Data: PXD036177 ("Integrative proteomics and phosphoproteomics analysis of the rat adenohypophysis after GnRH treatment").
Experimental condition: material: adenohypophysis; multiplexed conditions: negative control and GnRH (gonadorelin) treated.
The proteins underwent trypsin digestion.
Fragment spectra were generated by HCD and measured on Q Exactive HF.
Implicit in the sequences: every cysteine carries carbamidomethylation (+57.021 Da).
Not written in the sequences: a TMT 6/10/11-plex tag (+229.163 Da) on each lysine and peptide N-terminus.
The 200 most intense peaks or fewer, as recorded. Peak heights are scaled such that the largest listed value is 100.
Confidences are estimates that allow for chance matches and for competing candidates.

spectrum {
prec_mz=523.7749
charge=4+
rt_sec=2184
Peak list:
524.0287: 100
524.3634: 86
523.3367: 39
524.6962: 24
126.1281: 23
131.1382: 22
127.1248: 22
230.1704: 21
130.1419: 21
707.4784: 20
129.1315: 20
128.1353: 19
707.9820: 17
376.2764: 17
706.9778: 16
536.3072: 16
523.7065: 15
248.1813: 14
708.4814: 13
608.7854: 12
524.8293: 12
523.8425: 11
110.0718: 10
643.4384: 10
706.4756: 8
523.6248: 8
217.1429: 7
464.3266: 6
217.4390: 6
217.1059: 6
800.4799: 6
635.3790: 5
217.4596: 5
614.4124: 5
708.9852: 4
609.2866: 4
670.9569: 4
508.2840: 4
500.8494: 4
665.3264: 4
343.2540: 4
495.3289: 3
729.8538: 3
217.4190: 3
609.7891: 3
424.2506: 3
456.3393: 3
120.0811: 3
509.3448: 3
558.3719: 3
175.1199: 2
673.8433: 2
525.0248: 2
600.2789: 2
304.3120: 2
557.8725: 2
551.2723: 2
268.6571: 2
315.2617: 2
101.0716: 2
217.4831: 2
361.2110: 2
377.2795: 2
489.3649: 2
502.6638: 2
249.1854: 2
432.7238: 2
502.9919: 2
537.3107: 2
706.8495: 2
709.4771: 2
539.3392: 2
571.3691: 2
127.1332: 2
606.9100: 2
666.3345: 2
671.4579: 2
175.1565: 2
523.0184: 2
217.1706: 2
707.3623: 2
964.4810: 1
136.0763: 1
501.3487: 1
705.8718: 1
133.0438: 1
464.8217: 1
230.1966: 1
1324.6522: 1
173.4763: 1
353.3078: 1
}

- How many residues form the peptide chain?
  13 residues in total.

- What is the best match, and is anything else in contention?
  MFVNNEHDLQVCK
Match probability: 99%

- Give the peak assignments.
  Imm-Q at 101.0716, Imm-H at 110.0718, Imm-F at 120.0811, reporter ion at 126.1281, reporter ion at 127.1248, reporter ion at 127.1332, reporter ion at 128.1353, reporter ion at 129.1315, reporter ion at 130.1419, reporter ion at 131.1382, Imm-C(cam) at 133.0438, tag ion at 230.1704, y2 2+ at 268.6571, b1 at 361.2110, y1 at 376.2764, y1 iso1 at 377.2795, b2 at 508.2840, y2 at 536.3072, y2 iso1 at 537.3107, b7 2+ at 551.2723, b8 2+ at 608.7854, b8 2+ iso1 at 609.2866, b8 2+ iso2 at 609.7891, y3 at 635.3790, b9 2+ at 665.3264, b6 at 964.4810

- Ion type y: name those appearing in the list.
  y1, y2 and y3.

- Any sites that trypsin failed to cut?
  It has none.